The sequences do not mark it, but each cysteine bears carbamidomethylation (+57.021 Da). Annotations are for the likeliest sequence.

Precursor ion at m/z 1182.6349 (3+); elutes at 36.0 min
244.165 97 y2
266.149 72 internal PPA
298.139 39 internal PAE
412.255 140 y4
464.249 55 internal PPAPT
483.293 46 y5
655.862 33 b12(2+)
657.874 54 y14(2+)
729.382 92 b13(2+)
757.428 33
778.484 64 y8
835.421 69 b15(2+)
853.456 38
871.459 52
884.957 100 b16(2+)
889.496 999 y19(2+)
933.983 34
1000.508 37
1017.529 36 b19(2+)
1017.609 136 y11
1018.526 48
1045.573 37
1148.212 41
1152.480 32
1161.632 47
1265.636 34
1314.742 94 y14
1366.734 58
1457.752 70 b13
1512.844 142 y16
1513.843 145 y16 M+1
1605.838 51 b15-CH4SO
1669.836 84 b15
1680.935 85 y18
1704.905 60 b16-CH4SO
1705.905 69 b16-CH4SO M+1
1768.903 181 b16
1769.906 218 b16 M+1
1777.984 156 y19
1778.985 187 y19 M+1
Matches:
#1 KRPEQPALATFAM(+15.99)PDVPPAPTPAEPAAPVVAPAPK | 90%
Molecular formula: C162H257N41O46S | Theoretical neutral mass: 3544.8752 Da | Share of listed intensity explained: 88% | Order taken from the database: K1-A12, P14-D15, P18-A19, P20-T21, P22-E24, P25-A27, P28-V30, P32-A33, P34-K35

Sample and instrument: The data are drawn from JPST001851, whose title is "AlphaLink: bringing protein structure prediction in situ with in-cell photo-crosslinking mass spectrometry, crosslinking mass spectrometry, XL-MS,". The sample is from Escherichia coli. Conditions of this sample: run type: fraction series; strain: K12; material: cells; treatment: photo-leucine labelling and in-cell UV crosslinking; dose: 0.75 mM photo-leucine; time: 22 h growth; medium: M9 minimal medium with 0.2% glucose; extract: membrane fraction, crosslinked peptides enriched by SCX and SEC; fraction: SCX20_SEC6. The digesting enzyme was trypsin. Recorded on Orbitrap Fusion Lumos.